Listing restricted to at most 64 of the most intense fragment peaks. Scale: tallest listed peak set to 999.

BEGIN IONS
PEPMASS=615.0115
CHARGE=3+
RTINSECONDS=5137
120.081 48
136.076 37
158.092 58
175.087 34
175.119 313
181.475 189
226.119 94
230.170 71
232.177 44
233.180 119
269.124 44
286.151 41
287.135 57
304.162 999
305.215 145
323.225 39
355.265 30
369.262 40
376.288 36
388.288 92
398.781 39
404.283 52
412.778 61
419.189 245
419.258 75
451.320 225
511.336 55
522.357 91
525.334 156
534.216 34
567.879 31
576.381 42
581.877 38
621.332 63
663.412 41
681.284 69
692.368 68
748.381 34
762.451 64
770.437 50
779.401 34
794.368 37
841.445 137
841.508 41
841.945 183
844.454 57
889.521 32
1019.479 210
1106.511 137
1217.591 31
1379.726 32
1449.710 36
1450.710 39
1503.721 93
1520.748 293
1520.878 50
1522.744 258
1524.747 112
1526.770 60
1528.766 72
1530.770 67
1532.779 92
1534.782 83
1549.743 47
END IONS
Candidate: [TMTpro]-K[TMTpro]SPQIFDDER [0.99]
Modified residues: a TMTpro tag on the N-terminus and a TMTpro tag on K1; Calculated mass: 1842.0133 Da; Intensity explained: 45%; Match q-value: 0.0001; Neutral mass: 1842.013 Da; Order taken from the database: P3-Q4
Annotation: imm(F) 120.081, y1-NH3 158.092, y1 175.119, PQ internal 226.119, y2-H2O 286.151, y2-NH3 287.135, y2 304.162, whole tag 305.215, b1²⁺ 369.262, b2²⁺ 412.778, y3 419.189, b4²⁺ 525.334, y4 534.216, b5²⁺ 581.877, y5 681.284, b8²⁺ 770.437, y6 794.368, y8 1019.479, y9 1106.511

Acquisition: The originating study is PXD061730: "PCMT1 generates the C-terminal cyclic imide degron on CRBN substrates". The study's record names Homo sapiens and Mus musculus. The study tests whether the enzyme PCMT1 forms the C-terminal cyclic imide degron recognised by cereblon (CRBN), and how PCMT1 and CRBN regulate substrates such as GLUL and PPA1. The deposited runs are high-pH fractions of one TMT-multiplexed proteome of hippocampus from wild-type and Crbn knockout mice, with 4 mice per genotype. Sample details: run type: fraction series; material: hippocampus; tmt channels: wild type and Crbn knockout mice (4 each); fraction: 7. Protein digestion was performed with trypsin. Tandem mass spectra were obtained on Orbitrap Eclipse by means of HCD fragmentation.